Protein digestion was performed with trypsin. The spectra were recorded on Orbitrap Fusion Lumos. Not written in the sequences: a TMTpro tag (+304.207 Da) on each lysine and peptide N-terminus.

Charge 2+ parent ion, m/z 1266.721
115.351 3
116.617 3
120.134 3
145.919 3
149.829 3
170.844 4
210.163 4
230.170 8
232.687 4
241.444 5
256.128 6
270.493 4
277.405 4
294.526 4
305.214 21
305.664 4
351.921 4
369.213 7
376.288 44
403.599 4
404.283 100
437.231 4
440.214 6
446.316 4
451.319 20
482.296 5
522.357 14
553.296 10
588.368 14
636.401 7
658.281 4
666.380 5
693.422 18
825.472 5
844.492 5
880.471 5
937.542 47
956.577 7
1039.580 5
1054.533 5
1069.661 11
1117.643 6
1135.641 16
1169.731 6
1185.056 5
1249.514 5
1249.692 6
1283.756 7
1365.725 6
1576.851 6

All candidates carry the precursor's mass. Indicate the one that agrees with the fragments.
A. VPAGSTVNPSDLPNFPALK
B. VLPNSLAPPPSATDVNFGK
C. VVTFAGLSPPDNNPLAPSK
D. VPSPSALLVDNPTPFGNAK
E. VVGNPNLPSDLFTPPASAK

Option D.

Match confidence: 0.99
Ions assigned:
256.128  int. PSA
305.214  tag ion
369.213  int. PSAL
376.288  a1
404.283  b1
440.214  int. PSPSA
451.319  y1
482.296  int. PSALL
522.357  y2
553.296  int. PSPSAL
588.368  b3
636.401  y3
693.422  y4
825.472  b6-H2O
937.542  y6
956.577  b7
1069.661  b8
1117.643  y8-H2O
1135.641  y8
1249.692  y9
1283.756  b10
1576.851  y12